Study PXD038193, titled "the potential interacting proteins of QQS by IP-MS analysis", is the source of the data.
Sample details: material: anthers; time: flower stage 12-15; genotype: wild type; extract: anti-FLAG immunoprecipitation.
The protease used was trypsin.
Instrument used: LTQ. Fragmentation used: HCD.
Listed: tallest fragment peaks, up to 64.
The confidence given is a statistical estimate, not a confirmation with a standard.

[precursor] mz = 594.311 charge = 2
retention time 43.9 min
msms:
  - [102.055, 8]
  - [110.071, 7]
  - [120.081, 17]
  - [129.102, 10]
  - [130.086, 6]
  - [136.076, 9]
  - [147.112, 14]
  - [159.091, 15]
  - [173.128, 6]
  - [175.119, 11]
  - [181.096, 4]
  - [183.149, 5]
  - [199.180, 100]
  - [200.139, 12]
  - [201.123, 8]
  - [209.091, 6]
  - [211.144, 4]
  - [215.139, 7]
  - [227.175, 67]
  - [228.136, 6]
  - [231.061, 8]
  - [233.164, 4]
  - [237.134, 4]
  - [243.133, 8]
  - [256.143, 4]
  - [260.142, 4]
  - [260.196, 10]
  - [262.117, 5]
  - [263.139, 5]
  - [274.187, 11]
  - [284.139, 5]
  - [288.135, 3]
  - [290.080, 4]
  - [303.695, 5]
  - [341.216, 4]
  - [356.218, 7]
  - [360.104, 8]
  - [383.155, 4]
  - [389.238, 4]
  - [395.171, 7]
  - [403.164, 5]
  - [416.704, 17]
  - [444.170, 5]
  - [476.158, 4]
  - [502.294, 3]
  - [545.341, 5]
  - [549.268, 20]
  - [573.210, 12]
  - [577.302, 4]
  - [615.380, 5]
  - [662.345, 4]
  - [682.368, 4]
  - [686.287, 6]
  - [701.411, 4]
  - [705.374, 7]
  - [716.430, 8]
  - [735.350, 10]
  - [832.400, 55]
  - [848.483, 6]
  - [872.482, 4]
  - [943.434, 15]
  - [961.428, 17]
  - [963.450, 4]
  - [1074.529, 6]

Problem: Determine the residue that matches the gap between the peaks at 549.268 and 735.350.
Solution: Difference 186.082, in line with tryptophan (W) (residue mass 186.079).

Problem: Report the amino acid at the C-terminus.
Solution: K, that is, lysine.

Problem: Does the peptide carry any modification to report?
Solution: Yes, it has carbamidomethylation on C6.

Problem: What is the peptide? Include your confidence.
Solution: LLEPWC(cam)ELK
Match probability: 0.99
Next best: n/a

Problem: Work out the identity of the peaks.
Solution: 199.180 a2, 227.175 b2, 832.400 y6, 549.268 y4, 416.704 y6(2+), 943.434 y7-H2O, 159.091 immonium W, 147.112 y1, 573.210 int EPWC(cam), 735.350 y5, 129.102 y1-H2O, 260.196 y2, 102.055 immonium E, 243.133 int LE, 356.218 b3, 215.139 int LE-CO, 130.086 y1-NH3, 1074.529 y8, 444.170 int PWC(cam), 403.164 int C(cam)EL, 284.139 int PW, 389.238 y3, 476.158 int WC(cam)E, 256.143 int PW-CO, 290.080 int C(cam)E

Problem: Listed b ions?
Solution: b2 and b3.